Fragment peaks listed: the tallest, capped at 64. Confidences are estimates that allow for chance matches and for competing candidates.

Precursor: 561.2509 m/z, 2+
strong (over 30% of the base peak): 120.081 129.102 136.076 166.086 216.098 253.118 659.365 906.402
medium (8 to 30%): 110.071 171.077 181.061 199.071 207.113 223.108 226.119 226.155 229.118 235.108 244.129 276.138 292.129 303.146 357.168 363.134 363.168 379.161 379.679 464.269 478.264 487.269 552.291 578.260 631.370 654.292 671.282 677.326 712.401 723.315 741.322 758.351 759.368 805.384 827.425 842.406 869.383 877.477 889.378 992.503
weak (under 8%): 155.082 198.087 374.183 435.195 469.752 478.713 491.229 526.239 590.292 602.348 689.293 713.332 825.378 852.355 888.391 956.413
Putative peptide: SQM(+15.99)KSYQSF
ID confidence: 99%
Elemental formula: C48H72N12O17S; Calculated mass: 1120.4859 Da; Intensity explained: 61%; Backbone bonds with an ion: 7 of 8; Taxon: Homo sapiens; Measured neutral mass: 1120.487 Da; Order taken from the database: S1-Q2
Annotated peaks: y2 253.118 | y1 166.086 | b2 216.098 | Imm-F 120.081 | Imm-Y 136.076 | y7 906.402 | b7 869.383 | b6 741.322 | y7-CH4SO 842.406 | y6 759.368 | int(M(+15.99)K) 276.138 | b6-H2O 723.315 | y3-H2O 363.168 | b5 578.260 | b3 363.134 | y7-NH3 889.378 | y2-H2O 235.108 | b2-NH3 199.071 | b7-CH4SO 805.384 | b6-CH4SO 677.326 | int(YQ) 292.129 | int(SYQ) 379.161 | b4 491.229 | b8^2+ 478.713 | b2-H2O 198.087 | y7-H2O 888.391 | b7^2+ 435.195 | a6 713.332 | b7-NH3 852.355 | b8 956.413

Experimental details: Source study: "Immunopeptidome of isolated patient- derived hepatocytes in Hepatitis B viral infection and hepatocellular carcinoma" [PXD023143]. The origin of the sample is Homo sapiens. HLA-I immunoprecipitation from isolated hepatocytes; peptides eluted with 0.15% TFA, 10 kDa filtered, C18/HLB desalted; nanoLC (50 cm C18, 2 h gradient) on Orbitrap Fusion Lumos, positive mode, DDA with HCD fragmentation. Conditions of this sample: extract: HLA-I bound peptides (immunoprecipitation). No protease was used to prepare these peptides. Peptides were fragmented with HCD and the spectra were recorded on Orbitrap Fusion Lumos.